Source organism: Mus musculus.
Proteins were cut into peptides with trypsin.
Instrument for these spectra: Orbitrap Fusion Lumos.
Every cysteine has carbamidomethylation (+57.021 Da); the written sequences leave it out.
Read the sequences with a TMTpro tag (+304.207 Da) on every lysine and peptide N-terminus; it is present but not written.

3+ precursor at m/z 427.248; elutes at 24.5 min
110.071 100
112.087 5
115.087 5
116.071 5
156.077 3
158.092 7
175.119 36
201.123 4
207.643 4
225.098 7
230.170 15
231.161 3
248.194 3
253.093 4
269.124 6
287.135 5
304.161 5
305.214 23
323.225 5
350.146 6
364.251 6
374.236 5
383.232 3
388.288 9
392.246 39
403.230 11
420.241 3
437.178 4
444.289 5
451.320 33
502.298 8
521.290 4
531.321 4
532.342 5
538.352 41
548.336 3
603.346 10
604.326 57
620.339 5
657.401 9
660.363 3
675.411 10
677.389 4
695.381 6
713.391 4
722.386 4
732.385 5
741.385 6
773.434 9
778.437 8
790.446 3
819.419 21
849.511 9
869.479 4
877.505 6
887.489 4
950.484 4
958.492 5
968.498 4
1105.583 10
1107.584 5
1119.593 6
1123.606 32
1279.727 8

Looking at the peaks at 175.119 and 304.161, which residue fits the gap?
The interval measures 129.042 and matches glutamate (E), residue mass 129.043.

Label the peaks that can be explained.
175.119 [y1], 304.161 [y2], 403.230 [y3], 502.298 [y4], 603.346 [y5], 732.385 [y6], 819.419 [y7], 231.161 [b1^2+], 677.389 [b3], 778.437 [b4], 877.505 [b5], 158.092 [y1-NH3], 287.135 [y2-NH3], 531.321 [b2-NH3], 660.363 [b3-NH3], 849.511 [a5], 1279.727 [precursor], 112.087 [Imm-R-NH3], 305.214 [whole tag]

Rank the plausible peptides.
RSETVVER
Probability: 99%

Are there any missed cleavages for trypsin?
1, after R1.